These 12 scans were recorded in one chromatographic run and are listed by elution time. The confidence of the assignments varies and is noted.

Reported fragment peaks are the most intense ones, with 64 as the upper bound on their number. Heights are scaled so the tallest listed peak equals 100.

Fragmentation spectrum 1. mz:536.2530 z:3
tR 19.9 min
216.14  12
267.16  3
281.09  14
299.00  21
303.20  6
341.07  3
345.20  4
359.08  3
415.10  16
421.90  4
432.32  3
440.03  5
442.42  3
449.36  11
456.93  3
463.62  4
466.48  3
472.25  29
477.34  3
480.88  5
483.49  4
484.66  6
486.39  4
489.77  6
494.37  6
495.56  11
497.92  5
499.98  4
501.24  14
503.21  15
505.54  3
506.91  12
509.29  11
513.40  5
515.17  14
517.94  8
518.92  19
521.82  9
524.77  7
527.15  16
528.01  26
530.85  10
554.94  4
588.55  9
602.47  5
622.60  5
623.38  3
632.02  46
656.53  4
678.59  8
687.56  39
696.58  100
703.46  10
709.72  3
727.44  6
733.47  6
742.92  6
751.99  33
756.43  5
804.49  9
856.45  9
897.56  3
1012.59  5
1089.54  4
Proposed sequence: SQESYDH[+57.0215]TAVEKR
Assignment confidence: fairly confident
Ion assignments:
- 216.14: b2
- 303.20: y2
- 345.20: b3
- 449.36: y7++
- 503.21: b8++
- 506.91: y8++
- 513.40: y4-H2O
- 588.55: y9++ or b10++
- 602.47: y5
- 632.02: y10++
- 687.56: y11-H2O++
- 696.58: y11++
- 703.46: y6
- 897.56: y7
- 1012.59: y8

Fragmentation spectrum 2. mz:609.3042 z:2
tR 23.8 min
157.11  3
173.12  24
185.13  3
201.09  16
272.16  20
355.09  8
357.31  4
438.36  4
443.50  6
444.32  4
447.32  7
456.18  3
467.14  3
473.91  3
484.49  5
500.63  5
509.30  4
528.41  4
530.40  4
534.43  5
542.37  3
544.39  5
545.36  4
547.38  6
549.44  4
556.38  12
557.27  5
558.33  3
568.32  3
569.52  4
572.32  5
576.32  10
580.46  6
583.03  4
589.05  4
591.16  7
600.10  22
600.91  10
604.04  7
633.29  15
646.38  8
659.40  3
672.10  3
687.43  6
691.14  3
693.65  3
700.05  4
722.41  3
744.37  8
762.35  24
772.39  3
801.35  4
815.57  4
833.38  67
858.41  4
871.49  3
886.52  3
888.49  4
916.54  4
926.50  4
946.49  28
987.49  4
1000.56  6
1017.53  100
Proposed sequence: TVALAEGENE[+57.0215]K
Assignment confidence: leaning
Ion assignments:
- 173.12: a2
- 201.09: b2
- 272.16: b3
- 357.31: a4
- 438.36: b5-H2O
- 447.32: y3
- 509.30: y9++
- 576.32: y4
- 600.10: precursor-H2O++
- 633.29: y5
- 744.37: y6-H2O
- 762.35: y6
- 833.38: y7
- 946.49: y8
- 1000.56: y9-NH3
- 1017.53: y9

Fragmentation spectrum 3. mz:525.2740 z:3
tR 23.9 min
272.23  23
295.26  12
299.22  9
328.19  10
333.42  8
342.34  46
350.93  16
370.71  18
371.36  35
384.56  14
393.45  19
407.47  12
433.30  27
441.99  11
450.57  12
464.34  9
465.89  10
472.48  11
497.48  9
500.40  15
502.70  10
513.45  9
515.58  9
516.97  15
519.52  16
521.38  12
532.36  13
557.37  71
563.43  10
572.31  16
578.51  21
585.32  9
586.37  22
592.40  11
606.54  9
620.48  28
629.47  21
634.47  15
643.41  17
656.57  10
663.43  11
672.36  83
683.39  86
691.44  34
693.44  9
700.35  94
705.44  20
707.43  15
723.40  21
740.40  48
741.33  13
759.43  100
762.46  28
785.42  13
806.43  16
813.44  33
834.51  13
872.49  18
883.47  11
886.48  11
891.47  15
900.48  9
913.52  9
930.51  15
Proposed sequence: [+57.0215]-VHGVAVAAEPGQEPR
Assignment confidence: doubtful
Competing matches: VH[+57.0215]GVAVAAEPGQEPR, doubtful; VHGVAVAAEPGQE[+57.0215]PR, doubtful
The peaks do not settle the modification site.
Ion assignments, assuming the first:
- 272.23: y2
- 342.34: y6++
- 521.38: b5
- 586.37: y5
- 592.40: a6
- 620.48: b6
- 683.39: y6
- 691.44: b7
- 700.35: b14++
- 762.46: b8
- 883.47: y8
- 891.47: b9

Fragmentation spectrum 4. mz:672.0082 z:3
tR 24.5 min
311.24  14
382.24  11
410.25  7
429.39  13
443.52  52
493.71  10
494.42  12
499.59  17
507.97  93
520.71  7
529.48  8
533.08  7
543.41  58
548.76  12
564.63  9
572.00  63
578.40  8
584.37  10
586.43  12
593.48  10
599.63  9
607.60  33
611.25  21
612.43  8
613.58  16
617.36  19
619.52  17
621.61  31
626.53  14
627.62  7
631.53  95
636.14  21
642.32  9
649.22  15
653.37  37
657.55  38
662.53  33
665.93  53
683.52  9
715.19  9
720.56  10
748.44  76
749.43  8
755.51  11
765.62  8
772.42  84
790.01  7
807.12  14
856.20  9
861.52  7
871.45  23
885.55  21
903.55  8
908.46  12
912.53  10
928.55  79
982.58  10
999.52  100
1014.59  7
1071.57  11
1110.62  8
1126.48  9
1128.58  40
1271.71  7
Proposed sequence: RILYAMHEAGVTSNSAHR with an M+1 precursor
Assignment confidence: fairly confident
Ion assignments:
- 443.52: b7++
- 507.97: b8++
- 529.48: b4-NH3
- 543.41: b9++
- 572.00: b10++
- 584.37: y5
- 617.36: b5
- 621.61: b11++
- 653.37: y6-H2O
- 665.93: precursor-H2O+++
- 748.44: b6
- 749.43: b6 13C
- 772.42: y7
- 807.12: b15-H2O++ or y15-H2O++
- 871.45: y8
- 885.55: b7
- 928.55: y9
- 999.52: y10
- 1014.59: b8
- 1128.58: y11

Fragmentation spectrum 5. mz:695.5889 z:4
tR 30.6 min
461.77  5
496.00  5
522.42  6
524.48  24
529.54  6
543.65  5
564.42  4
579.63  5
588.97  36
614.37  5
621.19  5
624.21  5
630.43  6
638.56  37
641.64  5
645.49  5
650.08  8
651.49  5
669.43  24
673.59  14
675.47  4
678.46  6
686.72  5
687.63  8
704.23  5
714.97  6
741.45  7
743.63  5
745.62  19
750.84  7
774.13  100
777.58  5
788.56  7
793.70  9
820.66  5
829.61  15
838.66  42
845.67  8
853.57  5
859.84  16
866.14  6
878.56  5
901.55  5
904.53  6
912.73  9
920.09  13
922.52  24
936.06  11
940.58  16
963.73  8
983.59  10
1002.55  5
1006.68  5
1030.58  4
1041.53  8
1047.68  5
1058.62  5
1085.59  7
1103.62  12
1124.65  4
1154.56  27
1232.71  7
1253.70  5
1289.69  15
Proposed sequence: LTVHAFPSSYEGVDVEGGSGTEIRDR with an M+1 precursor
Assignment confidence: fairly confident
Ion assignments:
- 522.42: b5
- 524.48: y10++
- 588.97: y11++
- 638.56: y12++
- 651.49: b6-H2O
- 669.43: b6
- 745.62: y14++
- 774.13: y15++
- 829.61: y16-H2O++ or y7-NH3
- 838.66: y16++
- 853.57: b8
- 920.09: y17++
- 922.52: b9-H2O
- 940.58: b9
- 963.73: y18++
- 1030.58: y10-NH3
- 1047.68: y10
- 1085.59: b10-H2O
- 1103.62: b10
- 1232.71: b11
- 1289.69: b12

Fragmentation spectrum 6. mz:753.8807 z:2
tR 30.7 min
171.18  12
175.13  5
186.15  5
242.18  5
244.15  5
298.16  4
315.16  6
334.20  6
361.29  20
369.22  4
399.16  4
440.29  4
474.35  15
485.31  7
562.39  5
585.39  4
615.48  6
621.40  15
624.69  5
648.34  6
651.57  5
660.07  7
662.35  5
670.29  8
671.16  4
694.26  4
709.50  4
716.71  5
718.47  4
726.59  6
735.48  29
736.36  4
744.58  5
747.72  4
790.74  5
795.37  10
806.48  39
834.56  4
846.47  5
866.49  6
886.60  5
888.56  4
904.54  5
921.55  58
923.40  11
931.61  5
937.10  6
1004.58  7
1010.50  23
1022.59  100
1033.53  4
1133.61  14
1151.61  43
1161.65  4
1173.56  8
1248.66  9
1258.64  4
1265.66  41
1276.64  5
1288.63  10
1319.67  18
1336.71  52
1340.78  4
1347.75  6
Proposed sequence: AVANETN[+0.9840]ANFISVR
Assignment confidence: confident
Ion assignments:
- 171.18: b2
- 175.13: y1
- 242.18: b3
- 361.29: y3
- 474.35: y4
- 485.31: b5
- 621.40: y5
- 735.48: y6
- 736.36: y6 13C
- 806.48: y7
- 904.54: y8-NH3
- 921.55: y8
- 1004.58: y9-H2O
- 1022.59: y9
- 1033.53: b10
- 1133.61: y10-H2O
- 1151.61: y10
- 1248.66: y11-NH3
- 1265.66: y11
- 1319.67: y12-NH3
- 1336.71: y12

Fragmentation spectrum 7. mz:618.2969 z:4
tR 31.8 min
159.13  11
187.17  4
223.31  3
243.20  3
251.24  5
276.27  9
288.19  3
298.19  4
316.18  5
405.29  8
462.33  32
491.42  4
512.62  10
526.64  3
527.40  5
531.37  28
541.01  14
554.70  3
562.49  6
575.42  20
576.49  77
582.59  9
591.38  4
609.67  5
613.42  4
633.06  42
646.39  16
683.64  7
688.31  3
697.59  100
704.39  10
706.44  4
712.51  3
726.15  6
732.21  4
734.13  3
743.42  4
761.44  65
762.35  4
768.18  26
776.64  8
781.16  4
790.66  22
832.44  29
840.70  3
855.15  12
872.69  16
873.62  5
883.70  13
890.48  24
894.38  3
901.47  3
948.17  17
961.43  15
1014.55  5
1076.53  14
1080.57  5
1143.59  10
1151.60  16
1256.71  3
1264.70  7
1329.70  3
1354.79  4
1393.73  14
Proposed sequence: HVEEGRADSVAIEWEGELGETR with an M+1 precursor
Assignment confidence: confident
Ion assignments:
- 159.13: immonium W
- 276.27: y2
- 288.19: y5++
- 405.29: y3
- 462.33: y4
- 491.42: b9++
- 541.01: b10++
- 575.42: y5
- 576.49: b11++
- 633.06: b12++
- 697.59: b13++
- 704.39: y6
- 743.42: y7-H2O
- 761.44: y7
- 790.66: b14++
- 855.15: b15++
- 872.69: y16-H2O++
- 883.70: b16++
- 890.48: y8
- 894.38: b8
- 948.17: b17++
- 1076.53: y9
- 1080.57: b10
- 1151.60: b11
- 1264.70: b12
- 1393.73: b13

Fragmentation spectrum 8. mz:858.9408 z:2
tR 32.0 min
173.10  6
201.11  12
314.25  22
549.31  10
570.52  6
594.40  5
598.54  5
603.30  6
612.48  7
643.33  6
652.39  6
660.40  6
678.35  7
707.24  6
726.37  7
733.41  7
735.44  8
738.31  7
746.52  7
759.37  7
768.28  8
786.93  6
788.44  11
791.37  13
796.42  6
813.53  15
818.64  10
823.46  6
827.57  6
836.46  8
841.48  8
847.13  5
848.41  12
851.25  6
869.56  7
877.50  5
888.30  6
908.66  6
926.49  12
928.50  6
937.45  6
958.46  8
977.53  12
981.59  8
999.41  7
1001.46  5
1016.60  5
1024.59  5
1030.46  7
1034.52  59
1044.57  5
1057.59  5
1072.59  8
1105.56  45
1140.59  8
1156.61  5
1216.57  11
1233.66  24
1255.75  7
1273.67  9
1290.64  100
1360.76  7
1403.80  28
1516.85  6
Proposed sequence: SILLGQAGE[+57.0215]IETSEGR
Assignment confidence: tentative
Competing matches: SILLGQAGEIE[+57.0215]TSEGR, doubtful
The peaks do not settle the modification site.
Ion assignments, assuming the first:
- 173.10: a2
- 201.11: b2
- 314.25: b3
- 549.31: y5
- 594.40: b6-H2O
- 612.48: b6
- 660.40: y6-H2O
- 678.35: y6
- 791.37: y7
- 908.66: b9-H2O
- 926.49: b9
- 977.53: y8
- 1016.60: y9-H2O
- 1034.52: y9
- 1105.56: y10
- 1216.57: y11-NH3
- 1233.66: y11
- 1273.67: y12-NH3
- 1290.64: y12
- 1403.80: y13
- 1516.85: y14

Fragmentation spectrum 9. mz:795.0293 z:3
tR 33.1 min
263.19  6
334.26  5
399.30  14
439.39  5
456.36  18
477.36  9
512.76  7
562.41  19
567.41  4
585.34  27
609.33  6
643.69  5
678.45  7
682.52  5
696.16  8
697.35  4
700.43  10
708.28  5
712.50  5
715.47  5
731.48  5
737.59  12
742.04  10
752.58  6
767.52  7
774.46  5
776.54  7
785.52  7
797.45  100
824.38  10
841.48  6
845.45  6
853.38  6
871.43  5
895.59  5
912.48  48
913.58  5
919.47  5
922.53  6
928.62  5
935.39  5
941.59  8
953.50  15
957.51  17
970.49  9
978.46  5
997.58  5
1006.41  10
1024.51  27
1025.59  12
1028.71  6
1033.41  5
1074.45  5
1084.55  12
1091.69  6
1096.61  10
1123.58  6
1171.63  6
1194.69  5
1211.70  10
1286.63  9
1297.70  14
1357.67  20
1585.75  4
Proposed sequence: SDDKYSQEAFDAIDPDEPLAR with an M+1 precursor
Assignment confidence: confident
Ion assignments:
- 399.30: y7++
- 439.39: y4-NH3
- 456.36: y4
- 477.36: b8++
- 512.76: b9++
- 567.41: y5-H2O
- 585.34: y5
- 609.33: b5
- 700.43: y6
- 715.47: y13++
- 797.45: y7
- 824.38: b7
- 912.48: y8
- 913.58: y8 13C
- 935.39: b8-H2O
- 953.50: b8
- 1006.41: b9-H2O
- 1024.51: b9
- 1025.59: y9
- 1096.61: y10
- 1171.63: b10
- 1211.70: y11
- 1286.63: b11
- 1357.67: b12
- 1585.75: b14

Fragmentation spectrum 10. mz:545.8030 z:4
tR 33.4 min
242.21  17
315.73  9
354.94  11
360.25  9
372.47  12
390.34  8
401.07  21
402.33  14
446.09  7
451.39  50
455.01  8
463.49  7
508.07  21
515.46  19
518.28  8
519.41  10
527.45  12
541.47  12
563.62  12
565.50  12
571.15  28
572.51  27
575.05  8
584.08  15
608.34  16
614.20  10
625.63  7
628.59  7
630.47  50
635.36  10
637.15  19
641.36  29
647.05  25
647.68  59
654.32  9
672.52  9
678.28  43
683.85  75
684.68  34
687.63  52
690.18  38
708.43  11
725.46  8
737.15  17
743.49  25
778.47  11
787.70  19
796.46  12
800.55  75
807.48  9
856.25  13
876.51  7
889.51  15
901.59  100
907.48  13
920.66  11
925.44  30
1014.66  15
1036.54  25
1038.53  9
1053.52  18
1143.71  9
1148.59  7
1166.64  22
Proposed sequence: IQVEHTVTEQ[+0.9840]ITGLDIVKR
Assignment confidence: confident
Ion assignments:
- 242.21: b2
- 315.73: y5++
- 354.94: b6++
- 372.47: y6++
- 402.33: y3
- 451.39: y8++
- 455.01: b8++
- 508.07: y9++
- 515.46: y4
- 519.41: b9++
- 541.47: precursor-H2O++++
- 572.51: y10++
- 575.05: b10-H2O++
- 584.08: b10++
- 630.47: y5
- 637.15: y11++
- 687.63: y12++
- 708.43: b6
- 725.46: y6-H2O
- 737.15: y13++
- 743.49: y6
- 787.70: y14++
- 800.55: y7
- 807.48: b7
- 856.25: y15++
- 901.59: y8
- 920.66: y16++
- 1014.66: y9
- 1143.71: y10
- 1148.59: b10-H2O
- 1166.64: b10

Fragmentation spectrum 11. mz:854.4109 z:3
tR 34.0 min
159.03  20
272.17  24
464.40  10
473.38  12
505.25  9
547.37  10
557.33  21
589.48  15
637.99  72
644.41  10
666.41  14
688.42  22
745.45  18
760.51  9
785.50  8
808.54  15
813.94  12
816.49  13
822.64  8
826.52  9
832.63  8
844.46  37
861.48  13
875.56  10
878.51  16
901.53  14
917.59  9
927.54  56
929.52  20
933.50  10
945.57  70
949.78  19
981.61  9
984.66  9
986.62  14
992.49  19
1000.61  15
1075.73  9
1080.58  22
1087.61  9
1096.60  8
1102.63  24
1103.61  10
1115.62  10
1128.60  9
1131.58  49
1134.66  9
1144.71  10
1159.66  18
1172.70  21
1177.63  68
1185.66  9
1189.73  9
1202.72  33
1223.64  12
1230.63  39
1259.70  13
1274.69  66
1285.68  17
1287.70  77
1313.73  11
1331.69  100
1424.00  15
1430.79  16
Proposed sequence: RVEATDGITWVGPPSDAMETLGEK with an M+2 precursor
Assignment confidence: fairly confident
Ion assignments:
- 159.03: immonium W
- 547.37: y5
- 557.33: b5
- 589.48: y11++
- 637.99: y12++
- 644.41: a6
- 666.41: y13++
- 832.63: b16-H2O++
- 861.48: y8-NH3
- 878.51: y8
- 933.50: b18-H2O++
- 1080.58: y10
- 1159.66: y11-H2O
- 1177.63: y11
- 1274.69: y12
- 1285.68: b12
- 1331.69: y13
- 1430.79: y14

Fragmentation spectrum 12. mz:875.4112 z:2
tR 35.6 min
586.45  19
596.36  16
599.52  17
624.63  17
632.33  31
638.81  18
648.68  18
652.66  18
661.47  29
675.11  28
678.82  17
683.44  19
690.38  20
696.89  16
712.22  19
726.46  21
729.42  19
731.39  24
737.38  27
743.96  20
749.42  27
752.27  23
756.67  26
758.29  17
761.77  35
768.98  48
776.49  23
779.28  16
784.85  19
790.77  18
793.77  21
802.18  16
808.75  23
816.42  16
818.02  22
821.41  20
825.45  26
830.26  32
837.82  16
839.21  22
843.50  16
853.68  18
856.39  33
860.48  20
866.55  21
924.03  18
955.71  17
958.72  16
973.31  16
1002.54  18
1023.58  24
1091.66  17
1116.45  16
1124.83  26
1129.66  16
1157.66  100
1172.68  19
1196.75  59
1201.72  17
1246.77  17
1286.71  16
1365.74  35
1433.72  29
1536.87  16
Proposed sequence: WEFEPTVEVGDEVGR with an M+1 precursor
Assignment confidence: leaning
Ion assignments:
- 632.33: y6
- 661.47: a5
- 731.39: y7
- 860.48: y8
- 1157.66: y11
- 1286.71: y12
- 1433.72: y13

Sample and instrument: Sample details: run type: fraction series; organism: Candidatus Nanohaloarchaeum antarcticus with Halorubrum lacusprofundi (enrichment co-culture); material: cells (whole cell protein extract); extract: SDS-PAGE gel slice, in-gel trypsin digest; fraction: gel slice 95-175 kDa. The digesting enzyme was trypsin. Source instrument: Orbitrap Fusion Lumos. MS2 resolution: low (0.5 m/z tolerance).